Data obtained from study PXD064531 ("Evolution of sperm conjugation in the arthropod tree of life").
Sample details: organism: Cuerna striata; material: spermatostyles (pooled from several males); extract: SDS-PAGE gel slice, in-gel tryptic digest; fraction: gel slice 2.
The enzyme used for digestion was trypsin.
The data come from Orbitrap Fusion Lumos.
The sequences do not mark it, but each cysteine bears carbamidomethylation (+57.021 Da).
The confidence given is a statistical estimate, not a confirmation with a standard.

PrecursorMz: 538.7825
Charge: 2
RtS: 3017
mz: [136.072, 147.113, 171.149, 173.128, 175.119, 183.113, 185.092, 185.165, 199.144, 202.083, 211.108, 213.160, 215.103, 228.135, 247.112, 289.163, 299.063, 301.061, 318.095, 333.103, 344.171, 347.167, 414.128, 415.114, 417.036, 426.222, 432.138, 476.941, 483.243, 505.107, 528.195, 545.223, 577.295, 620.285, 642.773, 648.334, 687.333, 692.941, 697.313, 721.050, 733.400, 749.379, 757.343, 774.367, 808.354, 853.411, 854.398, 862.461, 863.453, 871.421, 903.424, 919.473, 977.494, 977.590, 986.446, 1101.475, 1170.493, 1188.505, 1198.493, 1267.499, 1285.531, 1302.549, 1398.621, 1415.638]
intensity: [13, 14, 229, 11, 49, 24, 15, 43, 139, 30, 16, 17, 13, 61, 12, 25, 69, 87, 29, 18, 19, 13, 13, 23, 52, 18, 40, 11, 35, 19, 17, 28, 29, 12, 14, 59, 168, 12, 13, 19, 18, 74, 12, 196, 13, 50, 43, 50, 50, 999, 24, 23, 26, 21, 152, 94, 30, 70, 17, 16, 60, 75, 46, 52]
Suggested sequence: VDLTASSVER (prob. 90%)
Modified residues: none
Elemental formula: C44H77N13O18
Calculated mass: 1075.5510 Da
Explained intensity: 8%
Cleavages seen: 6 of 9
Precursor neutral mass: 1075.550 Da
Order not fixed by the main ion series: S6-E9
Fragment annotation: [(749.379, "y7"), (648.334, "y6"), (862.461, "y8"), (175.119, "y1"), (577.295, "y5"), (977.494, "y9"), (215.103, "b2")]
Probably mixed in: VVLNSDDPSFGGHNR [z=3] - b2 199.144, y2 289.163, y3 426.222, y4 483.243, y6 687.333, y7 774.367, y8 871.421, y9 986.446, y10 1101.475, y11 1188.505, y12 1302.549, y13 1415.638